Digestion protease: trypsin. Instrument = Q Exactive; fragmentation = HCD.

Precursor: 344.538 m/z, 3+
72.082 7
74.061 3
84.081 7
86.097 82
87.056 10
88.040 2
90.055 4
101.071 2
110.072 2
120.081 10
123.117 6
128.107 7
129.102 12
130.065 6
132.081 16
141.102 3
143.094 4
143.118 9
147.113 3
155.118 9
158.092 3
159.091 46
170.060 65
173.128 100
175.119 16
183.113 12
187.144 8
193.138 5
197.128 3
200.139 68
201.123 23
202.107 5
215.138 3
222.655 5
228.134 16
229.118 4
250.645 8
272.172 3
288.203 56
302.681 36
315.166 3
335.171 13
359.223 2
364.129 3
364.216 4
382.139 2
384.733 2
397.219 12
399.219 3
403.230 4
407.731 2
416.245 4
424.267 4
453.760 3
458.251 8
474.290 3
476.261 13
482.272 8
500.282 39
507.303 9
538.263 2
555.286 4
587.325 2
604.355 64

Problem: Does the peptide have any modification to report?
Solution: Modifications to report: none.

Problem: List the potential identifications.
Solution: SINLPGFRK 0.99

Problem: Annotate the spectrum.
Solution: 74.06 y1 2+ | 84.08 imm. K-NH3 | 86.10 imm. L/I | 87.06 imm. N | 120.08 imm. F | 129.10 y1-H2O | 147.11 y1 | 173.13 a2 | 183.11 b2-H2O | 201.12 b2 | 302.68 y5 2+ | 315.17 b3 | 359.22 y6 2+ | 407.73 y7-NH3 2+ | 416.25 y7 2+ | 458.25 internal-PGFR | 507.30 y4 | 587.33 y5-NH3 | 604.36 y5